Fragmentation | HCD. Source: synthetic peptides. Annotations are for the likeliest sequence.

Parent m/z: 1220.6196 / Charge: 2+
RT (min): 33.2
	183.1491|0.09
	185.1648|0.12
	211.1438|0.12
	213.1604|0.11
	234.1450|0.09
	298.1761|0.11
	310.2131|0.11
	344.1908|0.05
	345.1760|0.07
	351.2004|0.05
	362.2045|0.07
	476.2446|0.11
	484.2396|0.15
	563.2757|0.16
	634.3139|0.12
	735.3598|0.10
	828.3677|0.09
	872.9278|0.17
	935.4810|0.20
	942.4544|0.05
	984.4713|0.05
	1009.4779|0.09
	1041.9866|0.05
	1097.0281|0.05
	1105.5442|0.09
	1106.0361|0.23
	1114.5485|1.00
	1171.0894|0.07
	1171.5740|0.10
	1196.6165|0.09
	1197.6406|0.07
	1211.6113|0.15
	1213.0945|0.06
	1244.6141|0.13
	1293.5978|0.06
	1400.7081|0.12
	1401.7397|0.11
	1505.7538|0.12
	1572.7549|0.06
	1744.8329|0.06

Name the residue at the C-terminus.
Lysine, symbol K.

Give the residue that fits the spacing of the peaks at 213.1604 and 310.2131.
A gap of 97.0527 fits proline (P), residue mass 97.0528.

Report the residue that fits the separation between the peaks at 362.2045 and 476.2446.
They sit 114.0401 apart, and that matches asparagine (N) (residue mass 114.0429).

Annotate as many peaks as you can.
internal-LP-CO at 183.1491 | a2 at 185.1648 | internal-LP at 211.1438 | b2 at 213.1604 | y2 at 234.1450 | internal-PLS at 298.1761 | b3 at 310.2131 | y3-H2O at 344.1908 | y3-NH3 at 345.1760 | y3 at 362.2045 | y4 at 476.2446 | internal-PLSAD at 484.2396 | y5 at 563.2757 | y6 at 634.3139 | y7 at 735.3598 | y17++ at 872.9278 | y9 at 935.4810 | y20++ at 1009.4779 | y22-H2O++ at 1105.5442 | y22-NH3++ at 1106.0361 | y22++ at 1114.5485 | y23++ at 1171.0894 | b12 at 1196.6165 | precursor-H2O++ at 1211.6113 | y12 at 1244.6141 | y13 at 1400.7081 | b15 at 1505.7538 | y15 at 1572.7549 | y17 at 1744.8329

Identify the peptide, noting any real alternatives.
VLPLSADTAGDRPPDSLTASNQSK (prob. 99%)

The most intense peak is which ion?
m/z 1114.5485 is assigned as y22++, that is, the last 22 residues (PLSADTAGDRPPDSLTASNQSK), charge 2+.

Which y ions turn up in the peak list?
y2, y3, y4, y5, y6, y7, y9, y12, y13, y15, y17, y20, y22 and y23.

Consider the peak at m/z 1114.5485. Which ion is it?
That's y22++ at m/z 1114.5485, in other words the last 22 residues (PLSADTAGDRPPDSLTASNQSK), charge 2+.